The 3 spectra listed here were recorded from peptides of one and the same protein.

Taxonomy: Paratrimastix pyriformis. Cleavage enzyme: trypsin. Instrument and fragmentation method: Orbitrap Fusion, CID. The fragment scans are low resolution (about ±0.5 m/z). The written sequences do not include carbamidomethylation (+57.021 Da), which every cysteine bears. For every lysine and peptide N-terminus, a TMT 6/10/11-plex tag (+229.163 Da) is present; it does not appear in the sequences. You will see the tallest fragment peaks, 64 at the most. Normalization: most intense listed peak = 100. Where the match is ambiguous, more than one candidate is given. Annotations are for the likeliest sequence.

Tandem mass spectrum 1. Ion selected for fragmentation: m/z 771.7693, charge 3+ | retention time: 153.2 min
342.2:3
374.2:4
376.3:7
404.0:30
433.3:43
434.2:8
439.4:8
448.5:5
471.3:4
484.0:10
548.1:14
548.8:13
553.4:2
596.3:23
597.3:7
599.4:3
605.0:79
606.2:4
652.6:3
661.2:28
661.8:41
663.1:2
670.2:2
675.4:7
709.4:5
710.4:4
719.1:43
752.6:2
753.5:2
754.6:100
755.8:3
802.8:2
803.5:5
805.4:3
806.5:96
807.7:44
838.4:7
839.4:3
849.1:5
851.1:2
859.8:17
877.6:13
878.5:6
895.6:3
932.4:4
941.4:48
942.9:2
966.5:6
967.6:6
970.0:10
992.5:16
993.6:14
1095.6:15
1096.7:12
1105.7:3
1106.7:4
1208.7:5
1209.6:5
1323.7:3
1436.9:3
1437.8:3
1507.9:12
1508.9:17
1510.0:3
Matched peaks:
y1	376.3
y5++	404.0
y2	433.3
y2 M+1	434.2
y6++	439.4
b7++	484.0
b8++	548.1
y8++	553.4
y3	596.3
y3 M+1	597.3
b9++	605.0
b10++	661.8
b4	675.4
y4	709.4
b11++	719.1
b12++	754.6
y5	806.5
b5	838.4
b5 M+1	839.4
b14++	859.8
y6	877.6
b15++	941.4
b7	966.5
b16++	970.0
y7	992.5
b8	1095.6
b8 M+1	1096.7
y8	1105.7
b9	1208.7
b9 M+1	1209.6
b11	1436.9
b11 M+1	1437.8
b12	1507.9
Possible identities:
1) FANLYGAEILDAPLYGK, probability 0.99

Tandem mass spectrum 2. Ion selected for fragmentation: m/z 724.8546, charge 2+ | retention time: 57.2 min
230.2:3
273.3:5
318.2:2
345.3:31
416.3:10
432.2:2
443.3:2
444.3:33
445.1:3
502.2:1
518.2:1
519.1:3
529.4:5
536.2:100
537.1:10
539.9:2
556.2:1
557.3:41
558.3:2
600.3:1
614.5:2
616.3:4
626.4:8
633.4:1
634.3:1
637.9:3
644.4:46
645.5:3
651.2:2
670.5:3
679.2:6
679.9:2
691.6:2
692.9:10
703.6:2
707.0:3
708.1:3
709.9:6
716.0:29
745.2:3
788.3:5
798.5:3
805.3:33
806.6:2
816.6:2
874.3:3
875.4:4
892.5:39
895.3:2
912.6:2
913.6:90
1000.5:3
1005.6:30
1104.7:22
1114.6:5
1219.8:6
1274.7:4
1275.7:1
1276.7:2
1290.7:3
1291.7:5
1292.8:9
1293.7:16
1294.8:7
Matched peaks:
y2-NH3	318.2
b1	345.3
a2	416.3
b2	444.3
b2 M+1	445.1
y4-NH3	519.1
a3	529.4
y4	536.2
y4 M+1	537.1
b3	557.3
b3 M+1	558.3
b4-H2O	626.4
b4	644.4
b4 M+1	645.5
y6	708.1
precursor-H2O++	716.0
y7-NH3	788.3
b6	798.5
y7	805.3
y8-H2O	874.3
y8-NH3	875.4
y8	892.5
b7	913.6
b8	1000.5
y9	1005.6
y10	1104.7
b9	1114.6
b10	1274.7
b10 M+1	1275.7
Possible identities:
1) DVISPGDSNCR, probability 0.99

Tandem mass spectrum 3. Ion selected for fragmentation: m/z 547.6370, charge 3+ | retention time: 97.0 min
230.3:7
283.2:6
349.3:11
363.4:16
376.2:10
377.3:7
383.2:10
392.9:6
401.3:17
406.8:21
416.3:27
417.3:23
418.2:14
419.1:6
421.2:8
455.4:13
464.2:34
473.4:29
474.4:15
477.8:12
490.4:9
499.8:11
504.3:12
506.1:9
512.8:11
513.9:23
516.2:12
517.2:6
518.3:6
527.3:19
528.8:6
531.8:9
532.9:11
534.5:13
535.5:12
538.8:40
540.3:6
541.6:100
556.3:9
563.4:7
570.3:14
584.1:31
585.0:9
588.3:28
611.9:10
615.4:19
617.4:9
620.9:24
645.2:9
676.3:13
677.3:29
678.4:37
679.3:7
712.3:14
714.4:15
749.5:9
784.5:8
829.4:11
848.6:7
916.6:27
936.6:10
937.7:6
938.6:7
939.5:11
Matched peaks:
b4++	363.4
y3	401.3
b1	416.3
b6-H2O++	455.4
b6++	464.2
b7++	513.9
y4	516.2
y9++	527.3
precursor-H2O+++	541.6
b3	588.3
b9-H2O++	611.9
y5	615.4
b9++	620.9
b10++	677.3
y6	714.4
a5	784.5
y7	829.4
y8	916.6
Possible identities:
1) WTAHSDVVDIIR, probability 0.99

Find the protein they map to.
Uncharacterized protein (PAPYR_8357, A0ABQ8UE69).

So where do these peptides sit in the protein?
FANLYGAEILDAPLYGK (19-35), WTAHSDVVDIIR (248-259), DVISPGDSNCR (315-325).

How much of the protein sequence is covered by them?
Coverage = 40/1000 residues = 4%.